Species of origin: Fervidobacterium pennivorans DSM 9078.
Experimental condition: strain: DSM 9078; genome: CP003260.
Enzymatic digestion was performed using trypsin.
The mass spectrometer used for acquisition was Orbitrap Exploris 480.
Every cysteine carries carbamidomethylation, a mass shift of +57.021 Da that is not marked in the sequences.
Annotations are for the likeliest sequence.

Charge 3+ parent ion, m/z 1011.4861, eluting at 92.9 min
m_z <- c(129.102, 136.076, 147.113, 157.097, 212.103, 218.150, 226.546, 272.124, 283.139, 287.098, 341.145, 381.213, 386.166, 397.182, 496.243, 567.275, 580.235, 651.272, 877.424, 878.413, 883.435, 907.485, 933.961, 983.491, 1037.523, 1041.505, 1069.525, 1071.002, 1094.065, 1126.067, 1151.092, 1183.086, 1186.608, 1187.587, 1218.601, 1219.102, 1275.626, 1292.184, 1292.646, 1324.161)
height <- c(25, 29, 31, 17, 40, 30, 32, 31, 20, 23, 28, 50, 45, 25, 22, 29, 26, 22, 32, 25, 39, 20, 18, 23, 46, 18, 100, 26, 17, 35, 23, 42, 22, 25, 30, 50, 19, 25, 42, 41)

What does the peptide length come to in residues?
28 residues in total.

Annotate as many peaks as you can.
147.113: y1
218.150: y2
381.213: y3
496.243: y4
567.275: y5
907.485: y8
877.424: y15^2
933.961: y16^2
983.491: y17^2
1069.525: y19^2
1126.067: y20^2
1183.086: y21^2
1218.601: y22^2
1275.626: y23^2
1324.161: y24^2
157.097: b2
272.124: b3
386.166: b4
1037.523: y19-CH4SO^2
1094.065: y20-CH4SO^2
1151.092: y21-CH4SO^2
1186.608: y22-CH4SO^2
580.235: b6-NH3
651.272: b7-NH3
878.413: b9-NH3
129.102: a2
212.103: internal-NP
283.139: internal-PNA
287.098: internal-GDN
397.182: internal-NPNA
136.076: imm. Y
1219.102: y22^2 iso1

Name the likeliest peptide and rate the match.
VGDNPNANIGDVIWNAM(ox)RGDINIADYAK [99%]